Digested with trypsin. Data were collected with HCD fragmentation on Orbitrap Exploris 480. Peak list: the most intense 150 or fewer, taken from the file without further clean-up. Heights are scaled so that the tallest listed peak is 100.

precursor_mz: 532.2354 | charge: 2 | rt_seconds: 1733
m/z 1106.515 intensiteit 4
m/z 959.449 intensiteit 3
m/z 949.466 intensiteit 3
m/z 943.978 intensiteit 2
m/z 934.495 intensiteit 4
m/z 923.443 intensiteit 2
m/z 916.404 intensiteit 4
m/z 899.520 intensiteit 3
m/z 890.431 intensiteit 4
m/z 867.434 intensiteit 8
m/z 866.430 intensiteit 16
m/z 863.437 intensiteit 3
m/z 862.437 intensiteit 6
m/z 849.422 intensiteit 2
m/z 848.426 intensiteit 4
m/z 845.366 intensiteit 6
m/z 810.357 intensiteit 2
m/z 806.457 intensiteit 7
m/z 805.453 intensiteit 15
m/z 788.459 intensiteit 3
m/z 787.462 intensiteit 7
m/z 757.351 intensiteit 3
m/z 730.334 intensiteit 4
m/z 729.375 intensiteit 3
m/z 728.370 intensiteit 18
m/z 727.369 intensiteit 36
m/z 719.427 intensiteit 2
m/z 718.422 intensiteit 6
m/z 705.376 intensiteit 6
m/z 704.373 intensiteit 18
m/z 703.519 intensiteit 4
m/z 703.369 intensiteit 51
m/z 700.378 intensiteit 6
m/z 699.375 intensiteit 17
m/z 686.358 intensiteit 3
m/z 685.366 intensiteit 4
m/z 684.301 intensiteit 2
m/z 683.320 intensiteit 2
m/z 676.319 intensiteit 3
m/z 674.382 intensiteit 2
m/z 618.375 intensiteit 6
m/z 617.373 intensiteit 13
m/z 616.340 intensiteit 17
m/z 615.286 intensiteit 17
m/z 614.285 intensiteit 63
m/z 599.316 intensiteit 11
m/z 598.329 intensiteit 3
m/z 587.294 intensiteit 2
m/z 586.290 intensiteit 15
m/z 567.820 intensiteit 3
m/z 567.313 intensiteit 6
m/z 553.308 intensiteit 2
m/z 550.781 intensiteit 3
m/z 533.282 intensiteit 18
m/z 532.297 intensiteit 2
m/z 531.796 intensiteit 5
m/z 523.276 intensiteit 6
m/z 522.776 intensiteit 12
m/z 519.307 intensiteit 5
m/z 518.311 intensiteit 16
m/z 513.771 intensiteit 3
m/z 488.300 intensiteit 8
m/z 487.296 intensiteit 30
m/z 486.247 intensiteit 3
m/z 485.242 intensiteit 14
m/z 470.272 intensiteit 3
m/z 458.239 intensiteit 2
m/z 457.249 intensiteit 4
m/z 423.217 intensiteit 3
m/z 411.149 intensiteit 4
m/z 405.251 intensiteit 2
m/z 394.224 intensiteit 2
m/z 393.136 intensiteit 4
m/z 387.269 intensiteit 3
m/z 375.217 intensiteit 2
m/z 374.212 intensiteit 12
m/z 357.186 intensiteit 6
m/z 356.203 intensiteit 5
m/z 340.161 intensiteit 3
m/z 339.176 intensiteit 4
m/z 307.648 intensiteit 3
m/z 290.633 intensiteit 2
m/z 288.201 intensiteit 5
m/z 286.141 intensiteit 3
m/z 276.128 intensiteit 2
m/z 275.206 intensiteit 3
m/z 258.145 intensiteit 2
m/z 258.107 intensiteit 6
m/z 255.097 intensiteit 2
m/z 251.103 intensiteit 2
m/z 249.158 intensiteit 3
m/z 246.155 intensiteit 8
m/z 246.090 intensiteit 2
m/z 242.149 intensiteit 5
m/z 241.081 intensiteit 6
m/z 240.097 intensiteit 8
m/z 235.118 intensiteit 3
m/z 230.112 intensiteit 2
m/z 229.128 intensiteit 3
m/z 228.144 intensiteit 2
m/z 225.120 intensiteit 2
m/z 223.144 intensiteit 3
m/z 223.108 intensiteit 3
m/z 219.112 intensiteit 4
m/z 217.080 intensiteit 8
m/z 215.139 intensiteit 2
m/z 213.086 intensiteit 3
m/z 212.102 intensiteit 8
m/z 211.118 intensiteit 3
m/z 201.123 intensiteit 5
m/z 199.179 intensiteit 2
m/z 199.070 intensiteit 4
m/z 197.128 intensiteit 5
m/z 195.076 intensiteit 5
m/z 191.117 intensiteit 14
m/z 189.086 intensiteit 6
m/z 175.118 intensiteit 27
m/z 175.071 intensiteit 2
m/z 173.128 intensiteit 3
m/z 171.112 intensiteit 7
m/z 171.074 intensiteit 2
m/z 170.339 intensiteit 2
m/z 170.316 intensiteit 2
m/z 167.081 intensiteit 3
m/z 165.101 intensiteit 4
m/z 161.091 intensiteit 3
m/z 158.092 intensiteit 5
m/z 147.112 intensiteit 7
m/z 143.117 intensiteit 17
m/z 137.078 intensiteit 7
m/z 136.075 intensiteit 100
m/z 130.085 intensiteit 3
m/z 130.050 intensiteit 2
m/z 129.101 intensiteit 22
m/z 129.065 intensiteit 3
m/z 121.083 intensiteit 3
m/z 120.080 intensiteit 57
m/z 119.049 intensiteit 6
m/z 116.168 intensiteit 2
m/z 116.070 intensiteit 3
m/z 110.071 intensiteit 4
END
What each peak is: 136.08 immonium Y, 120.08 immonium F, 129.10 y1-H2O, 586.29 y4, 191.12 a2, 137.08 immonium Y+i, 147.11 y1, 845.37 y7, 916.40 y8, 219.11 b2, 730.33 y6, 121.08 immonium F+i, 130.09 y1-NH3, 423.22 y3, 587.29 y4+i, 258.15 y2-H2O
Putative peptide: FADGSYFEK
Confidence in the match: confident
Could also be: -
PTMs: none
Molecular formula: C50H66N10O16
Explained intensity: 23%
Cleavages seen: 6 of 8
Measured neutral mass: 1062.456 Da